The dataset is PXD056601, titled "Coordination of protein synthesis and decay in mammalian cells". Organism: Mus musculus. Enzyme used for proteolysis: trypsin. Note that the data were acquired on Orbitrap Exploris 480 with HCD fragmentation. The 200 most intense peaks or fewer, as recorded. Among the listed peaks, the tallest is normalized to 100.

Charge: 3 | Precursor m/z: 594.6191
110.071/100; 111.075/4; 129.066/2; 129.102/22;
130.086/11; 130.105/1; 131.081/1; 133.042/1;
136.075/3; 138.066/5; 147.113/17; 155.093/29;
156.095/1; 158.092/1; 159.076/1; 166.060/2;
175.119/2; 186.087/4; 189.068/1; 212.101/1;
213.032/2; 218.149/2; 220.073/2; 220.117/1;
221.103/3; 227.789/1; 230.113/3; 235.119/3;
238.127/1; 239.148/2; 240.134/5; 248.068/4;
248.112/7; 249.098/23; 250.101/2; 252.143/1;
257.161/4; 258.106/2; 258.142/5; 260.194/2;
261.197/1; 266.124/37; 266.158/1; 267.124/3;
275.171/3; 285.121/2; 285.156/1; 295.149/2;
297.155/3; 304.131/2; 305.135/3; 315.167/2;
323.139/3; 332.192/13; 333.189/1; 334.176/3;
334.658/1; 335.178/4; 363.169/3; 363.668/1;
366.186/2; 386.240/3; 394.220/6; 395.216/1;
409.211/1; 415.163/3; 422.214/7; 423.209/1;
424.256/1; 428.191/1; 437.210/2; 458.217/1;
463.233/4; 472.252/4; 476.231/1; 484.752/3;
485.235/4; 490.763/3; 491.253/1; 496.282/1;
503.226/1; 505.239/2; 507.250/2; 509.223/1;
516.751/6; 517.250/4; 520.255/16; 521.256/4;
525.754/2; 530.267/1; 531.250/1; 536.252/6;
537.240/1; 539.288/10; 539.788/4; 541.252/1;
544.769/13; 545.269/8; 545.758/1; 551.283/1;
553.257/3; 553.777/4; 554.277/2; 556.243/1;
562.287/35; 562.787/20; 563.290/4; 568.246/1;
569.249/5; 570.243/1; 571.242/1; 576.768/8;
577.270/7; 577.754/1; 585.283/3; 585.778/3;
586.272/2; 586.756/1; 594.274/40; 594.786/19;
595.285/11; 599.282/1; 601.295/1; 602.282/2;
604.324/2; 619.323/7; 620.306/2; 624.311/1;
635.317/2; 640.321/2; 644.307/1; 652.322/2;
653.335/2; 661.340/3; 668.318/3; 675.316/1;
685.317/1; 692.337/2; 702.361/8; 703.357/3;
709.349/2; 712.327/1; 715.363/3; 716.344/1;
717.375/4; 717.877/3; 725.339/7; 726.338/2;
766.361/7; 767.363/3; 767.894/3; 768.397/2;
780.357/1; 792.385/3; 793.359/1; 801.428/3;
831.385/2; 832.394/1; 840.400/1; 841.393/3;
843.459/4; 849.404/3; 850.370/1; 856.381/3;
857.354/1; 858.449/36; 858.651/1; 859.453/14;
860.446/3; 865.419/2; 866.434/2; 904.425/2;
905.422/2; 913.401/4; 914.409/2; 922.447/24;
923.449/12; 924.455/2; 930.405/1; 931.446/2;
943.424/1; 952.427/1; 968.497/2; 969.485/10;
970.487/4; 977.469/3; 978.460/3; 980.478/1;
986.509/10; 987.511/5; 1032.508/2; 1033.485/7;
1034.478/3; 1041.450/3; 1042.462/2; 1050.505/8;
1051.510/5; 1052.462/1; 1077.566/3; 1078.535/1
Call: SC(cam)TGALDPHKAEEPAAK
Est. probability: 99%
Other possibilities: none close
Mods: carbamidomethylation on C2
Elemental formula: C74H120N22O27S
Explained intensity: 24%
Backbone bonds with an ion: 11 of 16
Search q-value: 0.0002
Protein's organism: Mus musculus
Fragment annotation:
147.113 y1
218.149 y2
386.240 y4
258.142 y5++
715.363 y7
843.459 y8
490.763 y9++
1077.566 y10
539.288 y10++
653.335 y12++
717.375 y14++
767.894 y15++
248.068 b2
129.102 y1-H2O
130.086 y1-NH3
220.073 a2
212.101 TGA-H2O internal
230.113 TGA internal
240.134 PAA internal
463.233 LDPH internal
563.290 PHKAE internal
692.337 PHKAEE internal
110.071 imm H
133.042 imm C(cam)
111.075 imm H 13C
130.105 y1-H2O 13C
539.788 y10++ 13C
717.877 y14++ 13C
768.397 y15++ 13C